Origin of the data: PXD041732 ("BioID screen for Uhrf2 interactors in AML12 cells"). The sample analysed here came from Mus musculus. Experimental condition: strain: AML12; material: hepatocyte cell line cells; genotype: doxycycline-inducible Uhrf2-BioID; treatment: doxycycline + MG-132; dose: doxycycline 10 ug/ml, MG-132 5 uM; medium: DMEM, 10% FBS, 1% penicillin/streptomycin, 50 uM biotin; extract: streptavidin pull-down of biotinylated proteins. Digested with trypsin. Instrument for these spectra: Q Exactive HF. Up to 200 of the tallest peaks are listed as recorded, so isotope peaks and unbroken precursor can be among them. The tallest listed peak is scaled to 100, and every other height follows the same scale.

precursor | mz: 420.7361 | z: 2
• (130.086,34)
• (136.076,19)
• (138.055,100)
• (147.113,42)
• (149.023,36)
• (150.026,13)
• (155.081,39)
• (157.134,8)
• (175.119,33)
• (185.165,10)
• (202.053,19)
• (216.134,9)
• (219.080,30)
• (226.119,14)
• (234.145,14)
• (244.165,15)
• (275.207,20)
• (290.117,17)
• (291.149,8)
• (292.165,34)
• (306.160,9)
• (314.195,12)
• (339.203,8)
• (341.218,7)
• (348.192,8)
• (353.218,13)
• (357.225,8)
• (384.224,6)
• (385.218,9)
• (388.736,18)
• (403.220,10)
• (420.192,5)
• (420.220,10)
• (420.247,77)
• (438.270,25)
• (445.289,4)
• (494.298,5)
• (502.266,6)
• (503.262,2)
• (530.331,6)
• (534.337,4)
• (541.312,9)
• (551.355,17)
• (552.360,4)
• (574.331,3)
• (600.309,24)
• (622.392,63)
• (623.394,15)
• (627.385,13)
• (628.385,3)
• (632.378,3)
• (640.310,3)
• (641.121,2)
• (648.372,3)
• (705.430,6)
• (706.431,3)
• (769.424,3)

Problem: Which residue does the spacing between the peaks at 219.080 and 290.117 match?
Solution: The two peaks differ by 71.037; this matches alanine (A), residue mass 71.037.

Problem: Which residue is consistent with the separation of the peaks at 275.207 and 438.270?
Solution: The distance between the peaks is 163.063, which fits the residue mass of tyrosine (Y), 163.063.

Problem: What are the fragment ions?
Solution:
  130.086 y1-NH3
  136.076 Imm-Y
  147.113 y1
  155.081 b2-CH4SO
  219.080 b2
  226.119 b3-CH4SO
  275.207 y2
  290.117 b3
  339.203 b4-CH4SO
  348.192 internal AIY
  353.218 y6-CH4SO 2+
  385.218 y6 2+
  388.736 precursor-CH4SO 2+
  438.270 y3
  502.266 b5-CH4SO
  551.355 y4
  552.360 y4 isotope
  622.392 y5
  623.394 y5 isotope
  705.430 y6-CH4SO
  706.431 y6-CH4SO isotope
  769.424 y6

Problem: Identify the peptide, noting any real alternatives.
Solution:
- AM[+15.9949]AIYKK (confidence 99%)